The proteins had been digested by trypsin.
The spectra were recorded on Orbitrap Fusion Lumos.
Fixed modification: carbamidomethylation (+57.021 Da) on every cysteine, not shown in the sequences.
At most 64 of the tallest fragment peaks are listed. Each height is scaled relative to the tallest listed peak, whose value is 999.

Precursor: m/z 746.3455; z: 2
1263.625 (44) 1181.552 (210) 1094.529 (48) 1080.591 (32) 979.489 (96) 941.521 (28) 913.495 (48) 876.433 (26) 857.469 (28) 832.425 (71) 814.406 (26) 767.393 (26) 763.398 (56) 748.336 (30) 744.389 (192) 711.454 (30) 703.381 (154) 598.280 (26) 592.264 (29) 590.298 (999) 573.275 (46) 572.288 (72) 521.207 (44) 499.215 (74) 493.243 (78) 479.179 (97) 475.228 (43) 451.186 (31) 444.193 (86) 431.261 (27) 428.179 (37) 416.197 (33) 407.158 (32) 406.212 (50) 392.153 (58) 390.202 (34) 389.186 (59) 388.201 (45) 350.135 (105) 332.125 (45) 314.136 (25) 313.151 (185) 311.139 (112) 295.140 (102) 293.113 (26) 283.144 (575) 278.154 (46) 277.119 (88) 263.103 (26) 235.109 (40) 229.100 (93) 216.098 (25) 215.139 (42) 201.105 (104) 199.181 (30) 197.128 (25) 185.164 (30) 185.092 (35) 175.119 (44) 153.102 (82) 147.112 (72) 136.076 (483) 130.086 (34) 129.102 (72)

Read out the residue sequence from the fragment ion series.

Precursor (2+) at m/z 746.3455: neutral mass 1490.676 Da.

Start at 19.018 (water plus a proton) and follow the y series from the C-terminus:
y1 147.112: +128.094 = K
y2 278.154: +131.042 = M
y3 406.212: +128.058 = Q
y4 493.243: +87.031 = S
y5 590.298: +97.055 = P
y6 703.381: +113.083 = L/I
y7 832.425: +129.044 = E
y8 979.489: +147.064 = F
y9 1094.529: +115.040 = D
y10 1181.552: +87.023 = S
Subtracting the last y ion from MH+: 310.13 = a gap that may be F + Y (this step gives no order)

These steps get as far as [310.13 Da]SDFELPSQMK, leaving the gaps open. Any L could be I.

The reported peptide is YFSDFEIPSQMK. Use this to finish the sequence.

- YF: calculated 310.132, observed 310.13
The peptide's calculated mass is 1490.675 Da.

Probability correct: 99%
Fragment assignments:
y1-H2O 129.102
y1-NH3 130.086
imm(Y) 136.076
y1 147.112
PS internal 185.092
SQ internal 216.098
FS internal 235.109
DF internal 263.103
FE internal 277.119
y2 278.154
a2 283.144
PSQ-H2O internal 295.140
b2 311.139
PSQ internal 313.151
FSD-H2O internal 332.125
FSD internal 350.135
y3-H2O 388.201
y3-NH3 389.186
FEI internal 390.202
y3 406.212
PSQM internal 444.193
SDFE internal 479.179
y4 493.243
y5-H2O 572.288
y5-NH3 573.275
y5 590.298
y6 703.381
y7-H2O 814.406
y7 832.425
y8 979.489
y9 1094.529
y10 1181.552